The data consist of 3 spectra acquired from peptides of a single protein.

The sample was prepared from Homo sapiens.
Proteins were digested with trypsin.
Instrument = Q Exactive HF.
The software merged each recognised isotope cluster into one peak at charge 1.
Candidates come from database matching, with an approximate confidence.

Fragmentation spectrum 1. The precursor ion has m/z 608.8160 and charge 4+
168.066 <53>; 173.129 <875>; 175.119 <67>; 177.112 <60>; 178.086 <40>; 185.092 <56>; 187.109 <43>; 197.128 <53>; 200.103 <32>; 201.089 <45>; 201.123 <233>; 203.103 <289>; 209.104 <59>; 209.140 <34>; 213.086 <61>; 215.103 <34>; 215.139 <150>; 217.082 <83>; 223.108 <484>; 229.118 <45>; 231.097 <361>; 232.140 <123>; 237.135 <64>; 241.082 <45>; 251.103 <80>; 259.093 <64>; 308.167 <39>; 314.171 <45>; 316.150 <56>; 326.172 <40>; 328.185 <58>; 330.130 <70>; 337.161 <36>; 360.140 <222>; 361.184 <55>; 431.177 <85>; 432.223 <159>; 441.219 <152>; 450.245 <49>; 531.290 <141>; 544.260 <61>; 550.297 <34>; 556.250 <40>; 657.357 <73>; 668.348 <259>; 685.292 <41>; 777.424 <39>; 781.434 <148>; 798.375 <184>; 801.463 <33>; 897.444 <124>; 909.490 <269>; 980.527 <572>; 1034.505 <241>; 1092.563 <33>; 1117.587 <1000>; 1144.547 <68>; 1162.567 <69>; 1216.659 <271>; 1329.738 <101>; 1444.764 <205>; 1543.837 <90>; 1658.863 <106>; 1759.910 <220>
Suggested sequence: TVTEEITDVDLVHAQIHVAEGR - near certain, 99%
Marked peaks: y1 +R (175.119), y2 +G (232.140), y3 +E (361.184), y4 +A (432.223), y5 +V (531.290), y6 +H (668.348), y7 +I (781.434), y8 +Q (909.490), y9 +A (980.527), y10 +H (1117.587), y11 +V (1216.659), y12 +L (1329.738), y13 +D (1444.764), y14 +V (1543.837), y15 +D (1658.863), y16 +T (1759.910), b2 +TV (201.123), y10-18(2+) (550.297), a2 (173.129), internal DV-28 (187.109), internal IT-18 (197.128), internal AQ (200.103), internal AE (201.089), internal TE-28 (203.103), internal HA (209.104), internal VH-28 (209.140), internal TE-18 (213.086), internal DV (215.103), internal IT (215.139), internal TD (217.082), internal DL (229.118), internal TE (231.097), internal VH (237.135), internal EE-18 (241.082), internal EE (259.093), internal TDV (316.150), internal VDL (328.185), internal DVD (330.130), internal HAQ (337.161), internal TEE (360.140), internal TDVD (431.177), internal HAQI (450.245)

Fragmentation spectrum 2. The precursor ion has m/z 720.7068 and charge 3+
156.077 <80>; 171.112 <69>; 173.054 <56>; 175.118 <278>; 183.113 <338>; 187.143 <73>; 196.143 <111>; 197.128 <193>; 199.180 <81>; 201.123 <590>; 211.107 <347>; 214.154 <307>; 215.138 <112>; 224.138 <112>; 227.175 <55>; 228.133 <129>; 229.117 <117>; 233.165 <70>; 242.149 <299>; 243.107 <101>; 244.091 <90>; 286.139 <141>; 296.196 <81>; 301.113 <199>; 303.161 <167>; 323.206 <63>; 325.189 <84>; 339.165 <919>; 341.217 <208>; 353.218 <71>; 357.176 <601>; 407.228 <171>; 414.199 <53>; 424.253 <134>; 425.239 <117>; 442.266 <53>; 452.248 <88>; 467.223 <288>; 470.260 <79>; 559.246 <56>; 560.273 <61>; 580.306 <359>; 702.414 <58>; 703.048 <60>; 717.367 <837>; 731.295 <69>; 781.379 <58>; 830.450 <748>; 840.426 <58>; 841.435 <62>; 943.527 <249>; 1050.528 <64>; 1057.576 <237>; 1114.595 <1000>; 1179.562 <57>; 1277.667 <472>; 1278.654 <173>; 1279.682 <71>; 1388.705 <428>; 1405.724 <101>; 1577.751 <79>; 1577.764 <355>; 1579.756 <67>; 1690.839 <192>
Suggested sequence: EVQILGDQYGNILHLYER - near certain, 99%
Marked peaks: y1 +R (175.118), y3 +YE (467.223), y4 +L (580.306), y5 +H (717.367), y6 +L (830.450), y7 +I (943.527), y8 +N (1057.576), y9 +G (1114.595), y10 +Y (1277.667), y11 +Q (1405.724), y13 +GD (1577.764), y14 +L (1690.839), b2 +EV (229.117), b3 +Q (357.176), b4 +I (470.260), y11-17 (1388.705), b2-18 (211.107), b3-18 (339.165), b4-18 (452.248), a2 (201.123), a4 (442.266), internal LG (171.112), internal GD (173.054), internal IL-28 (199.180), internal QI-28 (214.154), internal IL (227.175), internal VQ (228.133), internal QI (242.149), internal DQ (244.091), internal LGD (286.139), internal GDQ (301.113), internal VQI (341.217), internal LGDQ (414.199)

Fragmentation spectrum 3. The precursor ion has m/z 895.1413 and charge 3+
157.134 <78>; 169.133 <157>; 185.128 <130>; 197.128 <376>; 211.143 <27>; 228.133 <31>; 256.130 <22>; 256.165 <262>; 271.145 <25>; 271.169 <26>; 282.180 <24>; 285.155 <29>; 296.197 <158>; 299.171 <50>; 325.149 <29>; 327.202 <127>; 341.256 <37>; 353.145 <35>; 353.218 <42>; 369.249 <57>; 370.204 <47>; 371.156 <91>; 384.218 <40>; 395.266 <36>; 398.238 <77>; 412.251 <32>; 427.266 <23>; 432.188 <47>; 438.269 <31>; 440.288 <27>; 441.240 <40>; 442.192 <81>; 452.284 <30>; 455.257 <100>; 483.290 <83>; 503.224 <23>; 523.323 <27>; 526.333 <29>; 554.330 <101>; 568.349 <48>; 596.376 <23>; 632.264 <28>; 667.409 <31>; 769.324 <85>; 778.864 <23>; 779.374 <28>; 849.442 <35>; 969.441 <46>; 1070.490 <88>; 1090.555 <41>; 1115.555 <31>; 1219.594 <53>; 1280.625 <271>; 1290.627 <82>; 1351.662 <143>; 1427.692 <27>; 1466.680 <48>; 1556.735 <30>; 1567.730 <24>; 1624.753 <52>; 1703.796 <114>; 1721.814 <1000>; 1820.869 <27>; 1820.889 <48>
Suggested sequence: AIAIAAGVPVVPGTDAPITSLHEAHEF - near certain, 99%
Marked peaks: y3 +HEF (432.188), y4 +A (503.224), y5 +E (632.264), y6 +H (769.324), y8 +SL (969.441), y9 +T (1070.490), y11 +PI (1280.625), y12 +A (1351.662), y13 +D (1466.680), y14 +T (1567.730), y15 +G (1624.753), y16 +P (1721.814), y17 +V (1820.889), b2 +AI (185.128), b3 +A (256.165), b4 +I (369.249), b5 +A (440.288), b7 +AG (568.349), b8 +V (667.409), y16-18 (1703.796), a2 (157.134), a4 (341.256), internal VP-28 (169.133), internal VP (197.128), internal PI (211.143), internal AGV (228.133), internal PGT (256.130), internal API (282.180), internal VPV (296.197), internal AAGV (299.171), internal AIAA (327.202), internal GVPV (353.218), internal PGTD (371.156), internal VPVV (395.266), internal PGTDA (442.192)

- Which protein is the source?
  Pyruvate carboxylase, mitochondrial (PC, P11498).

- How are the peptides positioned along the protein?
  AIAIAAGVPVVPGTDAPITSLHEAHEF (157-183), EVQILGDQYGNILHLYER (246-263), TVTEEITDVDLVHAQIHVAEGR (334-355).

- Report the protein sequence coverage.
  Together they cover 67 out of 1178 residues (6%).